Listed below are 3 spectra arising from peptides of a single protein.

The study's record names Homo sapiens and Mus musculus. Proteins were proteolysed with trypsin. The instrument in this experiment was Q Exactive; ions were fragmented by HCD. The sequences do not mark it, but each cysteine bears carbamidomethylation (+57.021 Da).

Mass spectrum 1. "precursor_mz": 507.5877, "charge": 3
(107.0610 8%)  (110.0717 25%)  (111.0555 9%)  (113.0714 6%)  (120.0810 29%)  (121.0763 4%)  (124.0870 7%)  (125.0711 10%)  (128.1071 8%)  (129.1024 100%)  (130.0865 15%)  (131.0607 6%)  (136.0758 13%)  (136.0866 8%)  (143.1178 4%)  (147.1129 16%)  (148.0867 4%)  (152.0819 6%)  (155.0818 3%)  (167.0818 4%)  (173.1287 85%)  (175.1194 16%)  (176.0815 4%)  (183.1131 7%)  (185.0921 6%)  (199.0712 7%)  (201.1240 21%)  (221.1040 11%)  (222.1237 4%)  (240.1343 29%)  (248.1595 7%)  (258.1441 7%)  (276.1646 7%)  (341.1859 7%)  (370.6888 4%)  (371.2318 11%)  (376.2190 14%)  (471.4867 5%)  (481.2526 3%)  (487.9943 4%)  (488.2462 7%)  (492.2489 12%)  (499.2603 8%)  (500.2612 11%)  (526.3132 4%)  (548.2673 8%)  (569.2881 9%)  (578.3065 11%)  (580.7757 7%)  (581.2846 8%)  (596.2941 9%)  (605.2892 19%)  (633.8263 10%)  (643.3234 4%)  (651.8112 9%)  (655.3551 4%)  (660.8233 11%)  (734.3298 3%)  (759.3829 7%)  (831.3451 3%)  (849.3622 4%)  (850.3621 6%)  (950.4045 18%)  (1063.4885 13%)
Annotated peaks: 129.1024 -> y1-H2O, 130.0865 -> y1-NH3, 147.1129 -> y1, 173.1287 -> a2, 183.1131 -> b2-H2O, 201.1240 -> b2, 248.1595 -> y2, 371.2318 -> internal EKI, 376.2190 -> y4, 548.2673 -> y6, 596.2941 -> y12++, 605.2892 -> y7, 651.8112 -> y13-H2O++, 660.8233 -> y13++, 734.3298 -> y8, 831.3451 -> y9-H2O, 849.3622 -> y9, 950.4045 -> y10, 1063.4885 -> y11
Plausible peptides:
#1 TVEKITS(+27.99)EGGDGATK (confidence 90%)

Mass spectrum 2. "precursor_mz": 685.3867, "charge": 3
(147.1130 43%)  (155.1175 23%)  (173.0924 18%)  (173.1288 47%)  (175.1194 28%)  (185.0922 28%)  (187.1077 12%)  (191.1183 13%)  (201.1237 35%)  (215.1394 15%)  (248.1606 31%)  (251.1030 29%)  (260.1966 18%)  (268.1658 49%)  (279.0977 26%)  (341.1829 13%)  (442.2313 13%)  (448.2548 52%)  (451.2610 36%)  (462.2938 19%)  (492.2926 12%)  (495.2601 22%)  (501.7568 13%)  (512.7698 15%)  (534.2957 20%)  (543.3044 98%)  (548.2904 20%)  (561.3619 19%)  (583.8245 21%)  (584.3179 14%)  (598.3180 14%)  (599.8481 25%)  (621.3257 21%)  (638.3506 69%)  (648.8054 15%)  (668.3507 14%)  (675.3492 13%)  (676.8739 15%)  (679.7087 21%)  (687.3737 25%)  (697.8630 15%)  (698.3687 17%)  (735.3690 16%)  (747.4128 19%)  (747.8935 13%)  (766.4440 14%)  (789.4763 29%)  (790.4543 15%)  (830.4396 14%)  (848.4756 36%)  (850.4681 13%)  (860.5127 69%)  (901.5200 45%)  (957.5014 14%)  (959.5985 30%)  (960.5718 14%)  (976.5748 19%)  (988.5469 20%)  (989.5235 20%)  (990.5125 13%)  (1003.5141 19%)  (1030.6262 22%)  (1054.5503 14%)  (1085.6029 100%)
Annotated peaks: 147.1130 -> y1, 155.1175 -> b1, 248.1606 -> y2, 442.2313 -> b4, 448.2548 -> b8++, 462.2938 -> y4, 512.7698 -> b9++, 548.2904 -> b10++, 561.3619 -> y5, 621.3257 -> b6-NH3, 638.3506 -> b6, 679.7087 -> prec-NH3+++, 697.8630 -> b13++, 698.3687 -> b13++ isotope, 766.4440 -> b7, 789.4763 -> y7, 850.4681 -> y16++, 860.5127 -> y8, 1030.6262 -> y10
Plausible peptides:
#1 (+26.02)-KAESPVKEEAVAEVVTITK (confidence 90%)

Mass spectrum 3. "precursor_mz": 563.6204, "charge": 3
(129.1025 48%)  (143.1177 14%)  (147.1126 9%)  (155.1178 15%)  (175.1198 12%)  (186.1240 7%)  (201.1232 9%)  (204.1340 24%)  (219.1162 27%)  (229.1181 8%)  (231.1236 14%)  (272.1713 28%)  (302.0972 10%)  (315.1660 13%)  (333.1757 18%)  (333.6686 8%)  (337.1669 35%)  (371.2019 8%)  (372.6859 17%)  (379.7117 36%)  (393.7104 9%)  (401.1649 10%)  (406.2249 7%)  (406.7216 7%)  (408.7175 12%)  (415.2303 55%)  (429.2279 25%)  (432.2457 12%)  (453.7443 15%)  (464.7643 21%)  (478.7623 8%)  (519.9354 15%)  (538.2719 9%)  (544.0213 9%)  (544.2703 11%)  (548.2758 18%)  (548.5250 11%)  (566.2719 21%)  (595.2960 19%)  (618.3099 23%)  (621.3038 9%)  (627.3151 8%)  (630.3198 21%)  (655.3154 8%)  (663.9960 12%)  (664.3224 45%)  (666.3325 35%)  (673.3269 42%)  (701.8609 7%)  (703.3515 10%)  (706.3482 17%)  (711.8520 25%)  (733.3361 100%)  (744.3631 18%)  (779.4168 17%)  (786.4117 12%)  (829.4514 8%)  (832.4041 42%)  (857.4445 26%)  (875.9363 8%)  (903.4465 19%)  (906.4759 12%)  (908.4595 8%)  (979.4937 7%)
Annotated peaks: 129.1025 -> y1-H2O, 147.1126 -> y1, 186.1240 -> y2-H2O, 204.1340 -> y2, 302.0972 -> internal N(+0.98)GE, 315.1660 -> y3-H2O, 333.1757 -> y3, 337.1669 -> b6++, 393.7104 -> b7++, 401.1649 -> internal VN(+0.98)GE, 429.2279 -> b8++, 432.2457 -> y4, 478.7623 -> b9++, 618.3099 -> y6, 655.3154 -> b6-H2O, 673.3269 -> b6, 733.3361 -> y7, 786.4117 -> b7, 829.4514 -> a8, 832.4041 -> y8, 857.4445 -> b8, 903.4465 -> y9
Plausible peptides:
#1 GSRKEDIAVN(+0.98)GEVEGK (confidence 99%)

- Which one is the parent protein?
  Neurofilament medium polypeptide (NEFM, P07197, Homo sapiens).

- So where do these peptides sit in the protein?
  KAESPVKEEAVAEVVTITK (733-751), GSRKEDIAVNGEVEGK (794-809), TVEKITSEGGDGATK (857-871).

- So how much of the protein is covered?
  Sequence coverage: 50/916 residues, 5%.